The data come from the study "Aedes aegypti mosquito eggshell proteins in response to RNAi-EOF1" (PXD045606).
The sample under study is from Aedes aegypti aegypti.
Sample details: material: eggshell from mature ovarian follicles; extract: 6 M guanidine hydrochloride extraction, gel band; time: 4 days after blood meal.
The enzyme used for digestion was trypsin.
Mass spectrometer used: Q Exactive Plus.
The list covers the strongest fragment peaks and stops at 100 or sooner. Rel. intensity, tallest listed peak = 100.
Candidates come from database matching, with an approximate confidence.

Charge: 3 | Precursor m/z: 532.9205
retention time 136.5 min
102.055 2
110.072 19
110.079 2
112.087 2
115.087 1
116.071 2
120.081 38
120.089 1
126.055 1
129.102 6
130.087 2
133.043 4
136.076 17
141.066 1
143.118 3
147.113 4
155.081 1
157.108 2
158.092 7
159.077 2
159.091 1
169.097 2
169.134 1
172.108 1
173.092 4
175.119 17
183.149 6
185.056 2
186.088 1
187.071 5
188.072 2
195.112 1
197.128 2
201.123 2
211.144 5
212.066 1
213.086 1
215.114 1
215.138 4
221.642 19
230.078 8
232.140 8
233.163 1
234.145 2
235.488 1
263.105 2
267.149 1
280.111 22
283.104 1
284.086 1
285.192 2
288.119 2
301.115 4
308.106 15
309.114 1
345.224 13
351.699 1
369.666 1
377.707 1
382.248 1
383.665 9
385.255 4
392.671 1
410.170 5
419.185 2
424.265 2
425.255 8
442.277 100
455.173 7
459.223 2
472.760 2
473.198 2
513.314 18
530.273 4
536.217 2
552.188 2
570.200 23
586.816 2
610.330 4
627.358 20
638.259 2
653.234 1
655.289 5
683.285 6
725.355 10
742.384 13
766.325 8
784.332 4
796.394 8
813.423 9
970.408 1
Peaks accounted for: 175.119 = y1, 232.140 = y2, 345.224 = y3, 442.277 = y4, 221.642 = y4^2, 513.314 = y5, 627.358 = y6, 742.384 = y7, 813.423 = y8, 308.106 = b2, 455.173 = b3, 570.200 = b4, 683.285 = b5, 784.332 = b6, 157.108 = y1-18, 158.092 = y1-17, 215.114 = y2-17, 424.265 = y4-18, 425.255 = y4-17, 610.330 = y6-17, 725.355 = y7-17, 796.394 = y8-17, 552.188 = b4-18, 766.325 = b6-18, 133.043 = a1, 280.111 = a2, 655.289 = a5, 155.081 = internal TA-18, 159.077 = internal AD-28, 169.097 = internal AP, 173.092 = internal TA, 183.149 = internal PL-28, 186.088 = internal NA, 187.071 = internal AD, 197.128 = internal LT-18, 211.144 = internal PL, 215.138 = internal LT, 230.078 = internal DN, 263.105 = internal FD, 288.119 = internal TAD, 301.115 = internal ADN, 410.170 = internal FFD, 112.087 = imm R-17, 120.081 = imm F
Rank 1: C[Carbamidomethyl]FFDLTADNAPLGR
Assignment confidence: almost certain, 99%
Other contenders: nothing close
Formula: C70H105N19O22S; Error: -0.3 ppm; Backbone bonds with an ion: 12 of 13; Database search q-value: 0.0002; Order taken from the database: C1-F2